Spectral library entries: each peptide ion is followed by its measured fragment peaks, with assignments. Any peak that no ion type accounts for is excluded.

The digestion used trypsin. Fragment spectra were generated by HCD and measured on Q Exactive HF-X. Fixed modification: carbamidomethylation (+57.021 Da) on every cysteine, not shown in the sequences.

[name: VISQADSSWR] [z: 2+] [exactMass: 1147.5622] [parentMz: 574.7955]
  Peak m/z   Relative Annotation
   175.122        224        y1+
   185.167        874        a2+
   213.163        285        b2+
   311.176         78 int(ISQ-H2O)
   315.134         97   int(QAD)
   329.186        310   int(ISQ)
   535.270        197        y4+
   650.298        178        y5+
   721.336        391        y6+
   849.397        131        y7+
   919.407         55    y8-NH3+
   936.429        999        y8+
  1049.519         58        y9+
Estimated probability: 99%